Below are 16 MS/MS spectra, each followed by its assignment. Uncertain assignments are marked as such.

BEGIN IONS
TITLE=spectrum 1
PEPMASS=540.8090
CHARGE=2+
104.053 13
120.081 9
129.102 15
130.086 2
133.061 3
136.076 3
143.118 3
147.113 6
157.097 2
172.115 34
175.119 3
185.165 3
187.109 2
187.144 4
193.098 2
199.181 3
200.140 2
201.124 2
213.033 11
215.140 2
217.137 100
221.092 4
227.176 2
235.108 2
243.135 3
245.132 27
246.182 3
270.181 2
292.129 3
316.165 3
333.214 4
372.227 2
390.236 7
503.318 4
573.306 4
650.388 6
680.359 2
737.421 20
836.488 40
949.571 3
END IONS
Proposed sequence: no peptide assigned

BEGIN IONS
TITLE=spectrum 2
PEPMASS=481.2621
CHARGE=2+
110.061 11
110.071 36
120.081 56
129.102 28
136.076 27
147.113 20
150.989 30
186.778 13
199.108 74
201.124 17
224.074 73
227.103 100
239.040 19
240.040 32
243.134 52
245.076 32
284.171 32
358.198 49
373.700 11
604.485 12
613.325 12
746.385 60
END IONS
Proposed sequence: unknown

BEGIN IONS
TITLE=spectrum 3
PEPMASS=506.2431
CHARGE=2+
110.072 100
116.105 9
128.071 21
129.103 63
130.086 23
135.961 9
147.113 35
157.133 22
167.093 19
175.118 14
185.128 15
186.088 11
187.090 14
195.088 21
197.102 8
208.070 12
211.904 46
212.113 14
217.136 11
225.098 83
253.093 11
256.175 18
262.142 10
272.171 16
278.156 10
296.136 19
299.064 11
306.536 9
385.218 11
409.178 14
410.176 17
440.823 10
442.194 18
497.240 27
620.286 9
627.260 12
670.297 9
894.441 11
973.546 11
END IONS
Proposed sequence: unknown

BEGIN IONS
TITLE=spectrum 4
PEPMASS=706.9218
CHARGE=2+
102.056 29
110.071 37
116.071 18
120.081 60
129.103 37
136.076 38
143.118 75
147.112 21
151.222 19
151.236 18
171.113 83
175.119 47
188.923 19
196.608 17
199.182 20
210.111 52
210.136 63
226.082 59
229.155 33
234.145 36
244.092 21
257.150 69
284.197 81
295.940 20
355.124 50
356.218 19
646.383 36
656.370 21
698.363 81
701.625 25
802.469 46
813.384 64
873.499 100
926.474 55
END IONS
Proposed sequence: unidentified

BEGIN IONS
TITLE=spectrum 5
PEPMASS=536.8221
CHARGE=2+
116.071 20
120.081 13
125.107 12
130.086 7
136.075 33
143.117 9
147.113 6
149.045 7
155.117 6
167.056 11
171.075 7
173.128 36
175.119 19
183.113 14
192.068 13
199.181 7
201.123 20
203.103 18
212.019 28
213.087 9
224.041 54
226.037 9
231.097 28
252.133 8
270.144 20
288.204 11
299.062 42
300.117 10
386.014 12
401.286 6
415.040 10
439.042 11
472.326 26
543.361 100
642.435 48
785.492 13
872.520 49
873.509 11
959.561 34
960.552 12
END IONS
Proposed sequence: not identified

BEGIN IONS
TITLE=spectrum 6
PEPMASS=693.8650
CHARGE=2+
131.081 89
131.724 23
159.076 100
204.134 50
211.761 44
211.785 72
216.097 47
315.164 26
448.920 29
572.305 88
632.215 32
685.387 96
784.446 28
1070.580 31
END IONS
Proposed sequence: unknown

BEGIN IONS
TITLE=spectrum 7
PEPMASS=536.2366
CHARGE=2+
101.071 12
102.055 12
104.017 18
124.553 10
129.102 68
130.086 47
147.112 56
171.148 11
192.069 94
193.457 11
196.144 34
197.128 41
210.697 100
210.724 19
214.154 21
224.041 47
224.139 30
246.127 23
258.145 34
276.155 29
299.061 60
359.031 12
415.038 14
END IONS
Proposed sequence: not identified

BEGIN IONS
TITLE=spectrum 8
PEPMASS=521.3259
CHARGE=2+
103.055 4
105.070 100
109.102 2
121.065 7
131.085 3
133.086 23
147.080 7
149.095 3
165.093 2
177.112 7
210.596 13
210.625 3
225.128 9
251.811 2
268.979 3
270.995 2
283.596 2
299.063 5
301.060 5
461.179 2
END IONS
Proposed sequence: unknown

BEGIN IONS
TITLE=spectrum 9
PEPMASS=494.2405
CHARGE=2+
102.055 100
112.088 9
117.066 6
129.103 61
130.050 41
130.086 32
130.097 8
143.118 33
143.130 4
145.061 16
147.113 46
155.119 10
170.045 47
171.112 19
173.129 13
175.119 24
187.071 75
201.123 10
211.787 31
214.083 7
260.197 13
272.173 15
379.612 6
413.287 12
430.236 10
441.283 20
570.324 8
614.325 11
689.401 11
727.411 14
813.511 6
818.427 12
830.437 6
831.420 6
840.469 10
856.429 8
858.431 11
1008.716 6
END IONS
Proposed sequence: unassigned

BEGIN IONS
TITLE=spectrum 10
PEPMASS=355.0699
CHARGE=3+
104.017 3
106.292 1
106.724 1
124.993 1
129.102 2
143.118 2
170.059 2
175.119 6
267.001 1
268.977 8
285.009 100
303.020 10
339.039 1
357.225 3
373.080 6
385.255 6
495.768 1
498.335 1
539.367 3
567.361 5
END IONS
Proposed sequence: no confident match

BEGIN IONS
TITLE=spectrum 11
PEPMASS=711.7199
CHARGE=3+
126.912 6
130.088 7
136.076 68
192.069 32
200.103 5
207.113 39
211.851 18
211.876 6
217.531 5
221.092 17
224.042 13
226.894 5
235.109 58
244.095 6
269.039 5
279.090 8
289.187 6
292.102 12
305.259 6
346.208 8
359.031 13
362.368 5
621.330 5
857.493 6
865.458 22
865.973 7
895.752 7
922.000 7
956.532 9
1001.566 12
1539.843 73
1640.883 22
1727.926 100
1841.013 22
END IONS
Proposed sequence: no reliable match

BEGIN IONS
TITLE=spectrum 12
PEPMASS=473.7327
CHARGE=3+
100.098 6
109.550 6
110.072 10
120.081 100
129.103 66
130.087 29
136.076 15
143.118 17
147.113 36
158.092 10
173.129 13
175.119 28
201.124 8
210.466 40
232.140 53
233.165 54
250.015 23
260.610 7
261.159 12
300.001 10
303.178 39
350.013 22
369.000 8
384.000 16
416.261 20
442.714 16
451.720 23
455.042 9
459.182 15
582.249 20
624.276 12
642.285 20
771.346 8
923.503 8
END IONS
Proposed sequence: no confident match

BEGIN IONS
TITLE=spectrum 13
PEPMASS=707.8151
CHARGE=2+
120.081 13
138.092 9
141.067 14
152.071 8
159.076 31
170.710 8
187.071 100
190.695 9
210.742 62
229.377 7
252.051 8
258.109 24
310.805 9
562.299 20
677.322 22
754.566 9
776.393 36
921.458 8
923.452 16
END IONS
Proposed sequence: none found

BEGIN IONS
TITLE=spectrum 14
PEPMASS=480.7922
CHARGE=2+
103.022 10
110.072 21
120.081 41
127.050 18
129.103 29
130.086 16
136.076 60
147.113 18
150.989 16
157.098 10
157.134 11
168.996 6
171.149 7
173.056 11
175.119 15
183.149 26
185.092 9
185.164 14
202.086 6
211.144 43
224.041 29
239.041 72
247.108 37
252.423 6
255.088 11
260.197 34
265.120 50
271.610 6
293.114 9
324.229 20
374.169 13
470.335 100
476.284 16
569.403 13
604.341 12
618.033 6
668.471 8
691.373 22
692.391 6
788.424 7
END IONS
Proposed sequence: EYVVPLLK (probable, 90%)
Mass error: +0.7 ppm | Explained intensity: 43%
What each peak is: 129.103 y1-H2O, 130.086 y1-NH3, 136.076 immonium Y, 147.113 y1, 260.197 y2, 265.120 a2, 293.114 b2, 324.229 internal PLL, 374.169 b3-H2O, 470.335 y4, 569.403 y5, 668.471 y6

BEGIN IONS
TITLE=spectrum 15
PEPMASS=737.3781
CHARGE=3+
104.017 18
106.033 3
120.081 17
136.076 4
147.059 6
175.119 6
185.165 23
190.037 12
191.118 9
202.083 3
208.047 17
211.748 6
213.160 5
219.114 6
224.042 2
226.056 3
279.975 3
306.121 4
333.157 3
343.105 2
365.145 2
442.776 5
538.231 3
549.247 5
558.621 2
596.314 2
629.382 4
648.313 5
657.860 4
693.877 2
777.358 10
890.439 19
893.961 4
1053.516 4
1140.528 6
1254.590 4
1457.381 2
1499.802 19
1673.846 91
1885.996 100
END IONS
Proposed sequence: no confident match

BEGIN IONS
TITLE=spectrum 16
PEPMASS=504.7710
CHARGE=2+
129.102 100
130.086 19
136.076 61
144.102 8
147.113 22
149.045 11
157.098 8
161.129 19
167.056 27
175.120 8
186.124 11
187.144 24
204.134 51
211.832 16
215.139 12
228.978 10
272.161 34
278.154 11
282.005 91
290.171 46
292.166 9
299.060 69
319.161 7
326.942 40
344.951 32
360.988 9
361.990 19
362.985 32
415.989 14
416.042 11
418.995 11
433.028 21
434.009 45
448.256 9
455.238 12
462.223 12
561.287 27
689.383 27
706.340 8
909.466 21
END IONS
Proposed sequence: none found

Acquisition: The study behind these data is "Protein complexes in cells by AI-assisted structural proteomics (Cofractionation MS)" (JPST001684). The sample under study is from Bacillus subtilis subsp. subtilis str. 168. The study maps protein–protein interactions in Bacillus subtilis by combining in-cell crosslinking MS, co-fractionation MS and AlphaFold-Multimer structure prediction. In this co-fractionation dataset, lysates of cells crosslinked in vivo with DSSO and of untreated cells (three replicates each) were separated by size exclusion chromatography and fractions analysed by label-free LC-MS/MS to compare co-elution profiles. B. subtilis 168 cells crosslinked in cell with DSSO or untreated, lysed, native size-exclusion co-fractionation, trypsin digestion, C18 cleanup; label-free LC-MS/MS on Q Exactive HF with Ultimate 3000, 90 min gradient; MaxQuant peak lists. Proteins were cut into peptides with trypsin.